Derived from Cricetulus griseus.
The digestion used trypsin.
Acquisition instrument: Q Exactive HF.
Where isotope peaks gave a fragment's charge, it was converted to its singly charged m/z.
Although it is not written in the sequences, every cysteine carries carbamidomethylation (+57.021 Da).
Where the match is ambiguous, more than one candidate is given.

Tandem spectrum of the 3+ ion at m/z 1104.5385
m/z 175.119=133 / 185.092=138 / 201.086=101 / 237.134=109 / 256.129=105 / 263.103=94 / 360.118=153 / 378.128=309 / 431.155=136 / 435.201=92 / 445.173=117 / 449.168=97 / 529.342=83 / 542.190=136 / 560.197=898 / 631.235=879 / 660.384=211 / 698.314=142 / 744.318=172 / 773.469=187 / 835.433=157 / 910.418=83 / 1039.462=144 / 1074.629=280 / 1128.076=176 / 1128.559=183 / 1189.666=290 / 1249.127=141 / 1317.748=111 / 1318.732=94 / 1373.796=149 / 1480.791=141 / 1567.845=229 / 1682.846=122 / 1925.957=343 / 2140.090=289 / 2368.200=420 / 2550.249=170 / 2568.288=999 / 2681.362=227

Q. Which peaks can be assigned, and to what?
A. 175.119 -> y1+ | 529.342 -> y4+ | 660.384 -> y5+ | 773.469 -> y6+ | 1074.629 -> y9+ | 1189.666 -> y10+ | 1317.748 -> y11+ | 1567.845 -> y13+ | 1925.957 -> y16+ | 2140.090 -> y18+ | 1128.076 -> y19++ | 2368.200 -> y20+ | 1249.127 -> y21++ | 2568.288 -> y22+ | 2681.362 -> y23+ | 445.173 -> b4+ | 560.197 -> b5+ | 631.235 -> b6+ | 744.318 -> b7+ | 2550.249 -> y22-H2O+ | 542.190 -> b5-H2O+ | 1039.462 -> b10-H2O+ | 201.086 -> internal AE | 263.103 -> internal FD | 378.128 -> internal FDD | 449.168 -> internal AFDD

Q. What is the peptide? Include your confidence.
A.
- [Gln->pyro-Glu]-QAFDDAIAELDTLNEDSYKDSTLIMQLLR (prob. 0.99)